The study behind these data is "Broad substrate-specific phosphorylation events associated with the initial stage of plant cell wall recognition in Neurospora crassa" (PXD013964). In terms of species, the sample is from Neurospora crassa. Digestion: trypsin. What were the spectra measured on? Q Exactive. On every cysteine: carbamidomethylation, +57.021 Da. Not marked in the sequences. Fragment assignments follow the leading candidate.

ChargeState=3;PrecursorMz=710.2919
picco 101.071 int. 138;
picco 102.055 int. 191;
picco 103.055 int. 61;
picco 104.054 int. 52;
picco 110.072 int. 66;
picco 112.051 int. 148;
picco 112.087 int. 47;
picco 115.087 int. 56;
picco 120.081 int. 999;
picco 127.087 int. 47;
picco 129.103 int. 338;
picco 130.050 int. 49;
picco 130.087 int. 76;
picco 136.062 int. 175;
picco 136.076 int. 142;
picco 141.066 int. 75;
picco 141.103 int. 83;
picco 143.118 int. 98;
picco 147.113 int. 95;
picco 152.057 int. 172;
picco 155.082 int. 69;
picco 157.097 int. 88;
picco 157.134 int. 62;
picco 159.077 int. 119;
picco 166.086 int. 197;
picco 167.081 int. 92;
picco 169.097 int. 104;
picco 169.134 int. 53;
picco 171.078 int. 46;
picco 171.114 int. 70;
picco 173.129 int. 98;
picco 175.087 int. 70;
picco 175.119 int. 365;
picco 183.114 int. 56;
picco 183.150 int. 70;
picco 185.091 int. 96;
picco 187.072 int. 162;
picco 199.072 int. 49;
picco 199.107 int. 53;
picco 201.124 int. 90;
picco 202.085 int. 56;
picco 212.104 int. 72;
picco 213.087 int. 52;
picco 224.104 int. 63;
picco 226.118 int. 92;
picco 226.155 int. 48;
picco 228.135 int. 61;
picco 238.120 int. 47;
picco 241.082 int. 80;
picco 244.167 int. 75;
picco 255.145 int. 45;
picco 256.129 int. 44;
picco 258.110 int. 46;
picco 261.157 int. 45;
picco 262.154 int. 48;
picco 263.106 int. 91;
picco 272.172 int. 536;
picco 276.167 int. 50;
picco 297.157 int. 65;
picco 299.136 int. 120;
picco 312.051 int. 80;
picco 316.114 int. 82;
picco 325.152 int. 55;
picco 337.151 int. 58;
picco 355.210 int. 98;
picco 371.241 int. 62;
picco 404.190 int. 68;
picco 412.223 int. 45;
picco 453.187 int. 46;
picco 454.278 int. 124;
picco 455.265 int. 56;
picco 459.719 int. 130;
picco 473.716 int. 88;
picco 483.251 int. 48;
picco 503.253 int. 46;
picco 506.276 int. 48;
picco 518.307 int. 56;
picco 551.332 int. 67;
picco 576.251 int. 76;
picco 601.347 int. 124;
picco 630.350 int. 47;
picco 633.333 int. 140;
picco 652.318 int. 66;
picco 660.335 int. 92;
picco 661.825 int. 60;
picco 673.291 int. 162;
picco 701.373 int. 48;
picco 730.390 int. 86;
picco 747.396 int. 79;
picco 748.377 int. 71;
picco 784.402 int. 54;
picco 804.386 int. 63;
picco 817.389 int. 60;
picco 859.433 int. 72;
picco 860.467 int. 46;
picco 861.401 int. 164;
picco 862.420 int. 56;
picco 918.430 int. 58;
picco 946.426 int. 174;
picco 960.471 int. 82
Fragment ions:
* 175.119 = y1 +R
* 272.172 = y2 +P
* 453.187 = y3 +T(ph)
* 371.241 = b3 +RIT
* 518.307 = b4 +F
* 633.333 = b5 +D
* 255.145 = y2-NH3
* 355.210 = y3-H3PO4
* 454.278 = y4-H3PO4
* 601.347 = y5-H3PO4
* 730.390 = y6-H3PO4
* 859.433 = y7-H3PO4
* 127.087 = b2-NH3 2+
* 817.389 = b7-H3PO4
* 946.426 = b8-H3PO4
* 473.716 = b8-H3PO4 2+
* 101.071 = imm. Q
* 102.055 = imm. E
* 112.087 = imm. R-NH3
* 120.081 = imm. F
Interpretation: RITFDDS(ph)EQEEFVT(ph)PR [very high, 99%]
Matched intensity: 35% | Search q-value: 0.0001 | Neutral mass: 2127.854 Da | Order taken from the database: R1-T3, D6-V13